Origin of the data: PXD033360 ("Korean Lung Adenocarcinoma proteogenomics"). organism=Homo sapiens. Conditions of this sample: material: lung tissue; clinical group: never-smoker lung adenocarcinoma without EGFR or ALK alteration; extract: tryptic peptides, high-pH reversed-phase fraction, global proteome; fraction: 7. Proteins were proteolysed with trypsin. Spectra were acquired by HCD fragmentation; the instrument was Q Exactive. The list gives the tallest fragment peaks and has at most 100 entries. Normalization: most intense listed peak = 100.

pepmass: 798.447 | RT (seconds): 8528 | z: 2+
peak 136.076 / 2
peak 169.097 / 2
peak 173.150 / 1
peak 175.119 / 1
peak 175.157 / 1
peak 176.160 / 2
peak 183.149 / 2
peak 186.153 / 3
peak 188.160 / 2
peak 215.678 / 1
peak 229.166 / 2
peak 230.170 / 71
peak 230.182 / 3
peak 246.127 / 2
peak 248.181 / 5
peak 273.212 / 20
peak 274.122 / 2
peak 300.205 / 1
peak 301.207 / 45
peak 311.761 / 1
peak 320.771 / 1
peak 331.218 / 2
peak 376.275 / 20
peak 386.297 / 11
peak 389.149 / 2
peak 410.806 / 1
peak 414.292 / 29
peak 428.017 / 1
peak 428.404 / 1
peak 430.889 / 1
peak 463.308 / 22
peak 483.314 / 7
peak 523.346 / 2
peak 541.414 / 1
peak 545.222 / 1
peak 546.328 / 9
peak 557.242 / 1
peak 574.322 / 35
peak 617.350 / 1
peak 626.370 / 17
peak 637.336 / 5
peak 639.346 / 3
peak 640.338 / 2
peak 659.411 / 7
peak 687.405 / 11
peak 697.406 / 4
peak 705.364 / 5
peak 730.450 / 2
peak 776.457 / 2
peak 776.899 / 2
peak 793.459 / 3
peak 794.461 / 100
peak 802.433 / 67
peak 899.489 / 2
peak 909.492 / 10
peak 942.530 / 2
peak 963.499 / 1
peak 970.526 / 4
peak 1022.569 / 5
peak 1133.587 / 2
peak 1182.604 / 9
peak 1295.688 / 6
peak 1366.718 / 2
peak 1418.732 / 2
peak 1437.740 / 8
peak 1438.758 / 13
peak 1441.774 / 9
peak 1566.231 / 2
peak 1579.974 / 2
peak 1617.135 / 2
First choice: [+229.1629]-AIC[+57.0215]IDPAYSK[+229.1629], probability 99%
Modifications: a TMT 6/10/11-plex tag on the N-terminus, carbamidomethylation on C3 and a TMT 6/10/11-plex tag on K10 | Calculated monoisotopic mass: 1594.8795 Da | Matched intensity: 83% | Source protein: Small glutamine-rich tetratricopeptide repeat-containing protein alpha (SGTA, O43765) | Position in protein: 151-160 | Protein's organism: Homo sapiens | Stretches of unproven order: none
Labelled peaks: 136.076 imm(Y), 169.097 internal PA, 230.170 cleaved tag, 246.127 internal IC[+57.0215]-CO, 273.212 a1, 274.122 internal IC[+57.0215], 301.207 b1, 376.275 y1, 386.297 a2, 389.149 internal C[+57.0215]ID, 414.292 b2, 463.308 y2, 546.328 a3, 574.322 b3, 626.370 y3, 639.346 y9-H2O(2+), 659.411 a4, 687.405 b4, 697.406 y4, 776.457 y5-H2O, 794.461 y5, 802.433 b5, 899.489 b6, 909.492 y6, 942.530 a7, 970.526 b7, 1022.569 y7, 1133.587 b8, 1182.604 y8, 1295.688 y9